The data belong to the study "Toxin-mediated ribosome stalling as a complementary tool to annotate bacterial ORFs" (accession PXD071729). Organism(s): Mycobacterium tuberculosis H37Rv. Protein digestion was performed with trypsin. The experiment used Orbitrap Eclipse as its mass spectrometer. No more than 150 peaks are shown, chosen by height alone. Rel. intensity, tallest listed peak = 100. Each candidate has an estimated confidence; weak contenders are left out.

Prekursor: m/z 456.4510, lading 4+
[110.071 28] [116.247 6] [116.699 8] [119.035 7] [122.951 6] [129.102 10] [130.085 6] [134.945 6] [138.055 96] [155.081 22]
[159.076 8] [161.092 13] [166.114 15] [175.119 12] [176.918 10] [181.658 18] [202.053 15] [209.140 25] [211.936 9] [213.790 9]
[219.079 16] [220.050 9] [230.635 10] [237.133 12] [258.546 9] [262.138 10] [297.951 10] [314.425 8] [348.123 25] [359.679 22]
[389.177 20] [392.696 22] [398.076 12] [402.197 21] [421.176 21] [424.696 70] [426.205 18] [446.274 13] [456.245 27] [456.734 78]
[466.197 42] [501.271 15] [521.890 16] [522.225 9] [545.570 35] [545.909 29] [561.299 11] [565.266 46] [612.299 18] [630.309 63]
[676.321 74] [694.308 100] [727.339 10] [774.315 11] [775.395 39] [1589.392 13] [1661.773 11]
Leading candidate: TSAGDDAERSDEEERR - strong, 90%
Modifications: none | Elemental formula: C68H111N25O34 | Calculated mass: 1821.7725 Da | Precursor error: +1.3 ppm | Intensity explained: 14% | Taxon: Mycobacterium tuberculosis
Marked peaks: 161.092 a2, 166.114 y2^2, 175.119 y1, 230.635 y3^2, 359.679 y5^2, 426.205 y10^3, 521.890 y13^3, 522.225 y13^3 iso1, 545.570 y14^3, 545.909 y14^3 iso1
Likely co-fragmented peptide: AM[+15.9949]EVGM[+15.9949]DK (2+), giving 219.079 b2, 262.138 y2, 348.123 b3, 466.197 y4, 565.266 y5, 694.308 y6